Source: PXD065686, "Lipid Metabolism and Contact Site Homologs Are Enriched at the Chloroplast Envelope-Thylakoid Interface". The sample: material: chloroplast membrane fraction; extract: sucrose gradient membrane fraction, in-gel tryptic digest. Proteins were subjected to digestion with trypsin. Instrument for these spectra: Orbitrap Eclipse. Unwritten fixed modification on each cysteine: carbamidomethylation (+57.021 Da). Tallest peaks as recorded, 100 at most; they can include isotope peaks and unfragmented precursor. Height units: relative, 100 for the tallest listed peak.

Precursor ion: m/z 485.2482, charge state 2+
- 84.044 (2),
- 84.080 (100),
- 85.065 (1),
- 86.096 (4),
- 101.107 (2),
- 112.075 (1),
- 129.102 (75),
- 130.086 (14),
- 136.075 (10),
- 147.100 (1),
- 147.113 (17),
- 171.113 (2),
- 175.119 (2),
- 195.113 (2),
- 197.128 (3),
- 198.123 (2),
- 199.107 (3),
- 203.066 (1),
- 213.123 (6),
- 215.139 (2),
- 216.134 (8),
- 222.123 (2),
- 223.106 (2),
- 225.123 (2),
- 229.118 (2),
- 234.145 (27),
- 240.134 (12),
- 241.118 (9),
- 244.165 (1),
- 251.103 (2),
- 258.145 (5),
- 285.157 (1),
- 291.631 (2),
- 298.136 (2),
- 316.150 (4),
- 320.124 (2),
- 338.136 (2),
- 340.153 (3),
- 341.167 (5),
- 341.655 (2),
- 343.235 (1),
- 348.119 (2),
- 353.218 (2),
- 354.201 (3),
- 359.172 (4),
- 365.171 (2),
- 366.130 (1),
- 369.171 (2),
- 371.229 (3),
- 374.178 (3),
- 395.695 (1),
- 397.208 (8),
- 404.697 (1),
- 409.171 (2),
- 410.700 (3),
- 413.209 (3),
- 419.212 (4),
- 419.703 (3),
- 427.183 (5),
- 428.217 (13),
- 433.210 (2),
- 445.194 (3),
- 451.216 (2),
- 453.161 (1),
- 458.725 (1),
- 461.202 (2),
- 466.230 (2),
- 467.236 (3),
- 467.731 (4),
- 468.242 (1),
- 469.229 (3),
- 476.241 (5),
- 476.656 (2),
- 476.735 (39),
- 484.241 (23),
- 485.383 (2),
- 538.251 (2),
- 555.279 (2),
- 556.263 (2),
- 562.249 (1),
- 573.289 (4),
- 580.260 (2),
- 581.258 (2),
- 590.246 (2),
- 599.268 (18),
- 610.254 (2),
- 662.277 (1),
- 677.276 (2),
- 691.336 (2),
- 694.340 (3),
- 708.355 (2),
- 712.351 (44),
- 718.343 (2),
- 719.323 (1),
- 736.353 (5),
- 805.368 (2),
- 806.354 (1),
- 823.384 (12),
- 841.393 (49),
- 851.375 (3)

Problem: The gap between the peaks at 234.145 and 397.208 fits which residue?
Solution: The difference is 163.063, which corresponds to tyrosine (Y), residue mass 163.063.

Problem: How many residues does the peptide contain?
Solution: It has 8 residues.

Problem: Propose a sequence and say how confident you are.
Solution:
#1 KEIDSYSK | 99%

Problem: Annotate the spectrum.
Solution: y1 (147.113), y2 (234.145), y3 (397.208), y5 (599.268), y6 (712.351), y7 (841.393), b2 (258.145), b3 (371.229), b5 (573.289), b6 (736.353), b7 (823.384), y1-H2O (129.102), y1-NH3 (130.086), y2-H2O (216.134), y4-H2O (466.230), y6-H2O (694.340), b2-H2O (240.134), b2-NH3 (241.118), b3-H2O (353.218), b3-NH3 (354.201), b4-NH3 (469.229), b5-H2O (555.279), b5-NH3 (556.263), b6-H2O (718.343), b6-NH3 (719.323), b7-H2O (805.368), b7-NH3 (806.354), a1 (101.107), a3 (343.235), a6 (708.355), prec-H2O(2+) (476.241), prec-NH3(2+) (476.735), int(DS) (203.066), int(SY-CO) (223.106), int(ID) (229.118), int(SY) (251.103), int(IDS) (316.150), int(SYS-H2O) (320.124), int(SYS) (338.136), int(DSY-H2O) (348.119), int(DSY) (366.130), int(EIDS) (445.194), int(DSYS) (453.161), E-H2O immonium (84.044), K-NH3 immonium (84.080), L/I immonium (86.096), Y immonium (136.075)

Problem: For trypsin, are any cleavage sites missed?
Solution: The number of missed sites is 1: after K1.

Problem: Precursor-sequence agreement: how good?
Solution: From the calculated m/z, 485.2480, an error of +0.4 ppm follows.

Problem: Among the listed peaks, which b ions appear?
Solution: b2, b3, b5, b6 and b7.